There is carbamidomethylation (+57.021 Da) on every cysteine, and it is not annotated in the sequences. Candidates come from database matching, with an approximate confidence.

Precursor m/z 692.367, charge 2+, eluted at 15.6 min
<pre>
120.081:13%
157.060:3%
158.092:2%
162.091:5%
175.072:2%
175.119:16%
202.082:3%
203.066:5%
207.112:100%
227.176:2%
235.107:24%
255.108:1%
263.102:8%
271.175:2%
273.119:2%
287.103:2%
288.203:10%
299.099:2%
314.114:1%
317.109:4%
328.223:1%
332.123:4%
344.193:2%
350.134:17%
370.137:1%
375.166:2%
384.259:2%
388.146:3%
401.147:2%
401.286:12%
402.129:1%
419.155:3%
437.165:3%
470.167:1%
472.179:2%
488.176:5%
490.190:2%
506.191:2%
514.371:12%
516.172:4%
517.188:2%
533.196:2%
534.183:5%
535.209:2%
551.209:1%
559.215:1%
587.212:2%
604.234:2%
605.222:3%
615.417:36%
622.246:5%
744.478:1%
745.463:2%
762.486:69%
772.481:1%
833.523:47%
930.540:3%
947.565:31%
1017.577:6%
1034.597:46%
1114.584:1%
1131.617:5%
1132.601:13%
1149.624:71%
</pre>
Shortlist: {"SFDSNAFTLLLR": "very strong"}
Modifications: none | Molecular formula: C63H98N16O19 | Intensity explained: 93% | Backbone bonds with an ion: 10 of 11 | Order not fixed by the main ion series: S1-F2
Explained peaks: 120.081: imm(F), 158.092: y1-NH3, 175.072: int. DS-CO, 175.119: y1, 202.082: int. SN, 203.066: int. DS, 207.112: a2, 227.176: int. LL, 235.107: b2, 255.108: int. SNA-H2O, 263.102: int. FD, 271.175: y2-NH3, 273.119: int. SNA, 288.203: y2, 299.099: int. DSN-H2O, 317.109: int. DSN, 328.223: int. TLL, 332.123: b3-H2O, 350.134: b3, 384.259: y3-NH3, 388.146: int. DSNA, 401.286: y3, 419.155: b4-H2O, 437.165: b4, 514.371: y4, 533.196: b5-H2O, 534.183: b5-NH3, 551.209: b5, 604.234: b6-H2O, 605.222: b6-NH3, 615.417: y5, 622.246: b6, 744.478: y6-H2O, 745.463: y6-NH3, 762.486: y6, 833.523: y7, 930.540: y8-NH3, 947.565: y8, 1017.577: y9-NH3, 1034.597: y9, 1131.617: y10-H2O, 1132.601: y10-NH3, 1149.624: y10

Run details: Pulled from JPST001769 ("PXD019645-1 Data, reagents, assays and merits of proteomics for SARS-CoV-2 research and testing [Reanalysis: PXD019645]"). The data also served to build spectral libraries for DIA and PRM assays of SARS-CoV-2 proteins. Digest: trypsin. Source instrument: Orbitrap Fusion Lumos.